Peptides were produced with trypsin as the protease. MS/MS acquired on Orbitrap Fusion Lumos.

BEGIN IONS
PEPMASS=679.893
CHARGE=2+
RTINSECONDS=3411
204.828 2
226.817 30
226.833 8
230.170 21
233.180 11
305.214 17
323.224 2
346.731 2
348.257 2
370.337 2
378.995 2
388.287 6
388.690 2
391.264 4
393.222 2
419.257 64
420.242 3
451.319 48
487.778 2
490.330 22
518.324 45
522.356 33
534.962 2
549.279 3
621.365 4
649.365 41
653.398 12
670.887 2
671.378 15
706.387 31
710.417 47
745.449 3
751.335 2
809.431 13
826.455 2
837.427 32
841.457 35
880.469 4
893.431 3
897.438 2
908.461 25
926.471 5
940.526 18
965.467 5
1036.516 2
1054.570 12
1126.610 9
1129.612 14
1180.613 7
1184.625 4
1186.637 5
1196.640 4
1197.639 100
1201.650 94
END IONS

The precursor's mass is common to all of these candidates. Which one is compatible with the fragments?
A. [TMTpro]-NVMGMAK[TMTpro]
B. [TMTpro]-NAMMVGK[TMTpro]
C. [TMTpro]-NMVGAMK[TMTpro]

Option: A; peptide: [TMTpro]-NVMGMAK[TMTpro]. Matched b and y ions per candidate: 12 for A, 4 for B and 8 for C.

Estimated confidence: 0.99
Annotation: 451.319 (y1), 522.356 (y2), 653.398 (y3), 710.417 (y4), 841.457 (y5), 940.526 (y6), 419.257 (b1), 518.324 (b2), 649.365 (b3), 706.387 (b4), 837.427 (b5), 908.461 (b6), 391.264 (a1), 490.330 (a2), 621.365 (a3), 809.431 (a5), 880.469 (a6), 670.887 (precursor-H2O++), 671.378 (precursor-NH3++), 305.214 (tag ion)